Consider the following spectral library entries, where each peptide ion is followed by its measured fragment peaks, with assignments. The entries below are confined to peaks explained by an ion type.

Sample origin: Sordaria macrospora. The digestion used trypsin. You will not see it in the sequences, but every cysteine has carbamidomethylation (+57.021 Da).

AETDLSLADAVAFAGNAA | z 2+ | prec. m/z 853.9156
120.080;100 = imm F
243.109;96 = int(AGN)
201.087;95 = b2
314.144;90 = y4-H2O
219.113;56 = int(AF)
599.266;53 = b6-H2O
386.165;51 = y5-NH3
530.247;49 = b5
417.157;48 = b4
987.466;42 = b10
1157.566;41 = b12
172.071;39 = int(GN)
173.092;38 = a2
888.424;36 = y10-H2O
403.191;36 = y5
161.092;35 = y2
533.233;35 = y6-NH3
617.276;32 = b6
604.273;32 = y7-NH3
916.429;30 = b9
1139.558;30 = b12-H2O
712.352;29 = b7-H2O
502.247;28 = a5
550.261;28 = y6
390.177;28 = int(FAGN)
1086.541;28 = b11
783.385;28 = b8-H2O
621.297;27 = y7
969.462;27 = b10-H2O
730.361;25 = b7
801.392;25 = b8
702.362;24 = a7
186.087;24 = int(NA)
191.118;24 = int(AF-CO)
315.129;24 = y4-NH3
290.149;23 = int(AFA)
357.179;22 = int(ADAV)
330.166;21 = int(TDL)
302.134;21 = b3
158.093;21 = int(NA-CO)
258.109;20 = y3-NH3
512.239;20 = b5-H2O
1068.517;20 = b11-H2O
Posterior probability: 99%

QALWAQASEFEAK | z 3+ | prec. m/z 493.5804
710.336;100 = y6
781.374;84 = y7
218.150;59 = y2
259.107;52 = int(EF-H2O)
159.091;40 = imm W
570.303;39 = b5
313.187;38 = b3
623.301;34 = y5
892.405;33 = y8-NH3
200.103;29 = b2
482.241;27 = b4-NH3
120.081;26 = imm F
329.182;24 = y3-H2O
129.102;23 = y1-H2O
217.082;22 = int(SE)
277.118;22 = int(EF)
552.292;20 = b5-H2O
147.113;20 = y1
499.267;17 = b4
347.193;16 = y3
182.092;15 = b2-H2O
553.279;14 = b5-NH3
189.086;13 = int(SE-CO)
371.208;13 = int(ALW)
130.086;12 = y1-NH3
102.054;12 = imm E
605.286;12 = y5-H2O
386.181;12 = int(WAQ)
295.176;12 = b3-H2O
481.254;11 = b4-H2O
183.076;10 = b2-NH3
348.153;10 = int(FEA)
172.108;9 = a2
300.171;9 = int(LW)
542.309;9 = a5
698.360;9 = b6
249.123;9 = int(EF-CO)
364.151;9 = int(SEF)
680.347;8 = b6-H2O
296.160;8 = b3-NH3
Posterior probability: 99%

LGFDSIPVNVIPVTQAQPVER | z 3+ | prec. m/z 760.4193
1124.604;100 = y10
928.479;19 = y8
410.238;14 = int(PVNV)
500.281;12 = y4
699.377;12 = y6
311.171;10 = int(PVN)
169.133;7 = int(PV-CO)
1042.556;7 = b10
943.481;6 = b9
615.310;6 = b6-H2O
523.321;6 = int(PVNVI)
628.338;6 = y5
827.434;5 = y7
197.128;5 = int(PV)
633.320;4 = b6
433.206;3 = b4
298.175;3 = int(SIP)
175.119;3 = y1
925.465;3 = b9-H2O
1238.690;3 = y11 isotope
625.326;3 = int(PVTQAQ)
230.112;2 = int(TQ)
1237.676;2 = y11
1025.538;2 = b10-NH3
520.241;2 = b5
214.118;2 = int(VN)
280.164;2 = int(SIP-H2O)
605.329;1 = a6
497.270;1 = int(PVTQA)
1107.584;1 = y10-NH3
426.230;1 = int(PVTQ)
Posterior probability: 99%

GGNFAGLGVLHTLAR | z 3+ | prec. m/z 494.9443
866.521;100 = y8
710.430;91 = y6
1036.620;76 = y10
597.346;66 = y5
460.287;37 = y4
229.093;33 = b3
554.334;28 = y11 2+
979.610;22 = y9
299.175;20 = y5 2+
120.081;18 = imm F
175.119;15 = y1
228.134;14 = int(GLG)
115.050;14 = b2
234.123;13 = int(NF-CO)
143.118;11 = int(GL-CO)
809.500;11 = y7
348.165;10 = a4
1089.646;10 = y11-H2O
848.511;9 = y8-H2O
1018.609;9 = y10-H2O
327.203;8 = int(GLGV)
276.134;7 = int(FAG)
110.070;7 = imm H
359.241;7 = y3
172.071;7 = int(GN)
171.113;7 = int(GL)
290.171;6 = y5-H2O 2+
346.713;5 = y6-H2O 2+
191.118;5 = int(FA-CO)
579.338;5 = y5-H2O
430.173;5 = b5-NH3
627.869;5 = y12 2+
376.161;5 = b4
405.254;5 = y7 2+
692.418;5 = y6-H2O
219.113;4 = int(FA)
246.156;4 = y2
251.151;4 = int(LH)
262.120;4 = int(NF)
Posterior probability: 99%

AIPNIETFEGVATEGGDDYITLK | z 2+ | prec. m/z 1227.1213
1283.616;100 = y12 isotope
325.186;91 = int(IPN)
1282.624;89 = y12
454.233;84 = int(PNIE)
981.481;83 = y9
1438.709;71 = y14
1816.832;54 = b18
1211.562;50 = y11
361.245;30 = y3
1567.735;22 = y15
555.279;21 = int(PNIET)
396.226;18 = b4
474.327;17 = y4
1381.657;14 = y13
752.418;13 = y6
1550.702;12 = y15-NH3
637.388;9 = y5
260.197;9 = y2
Posterior probability: 90%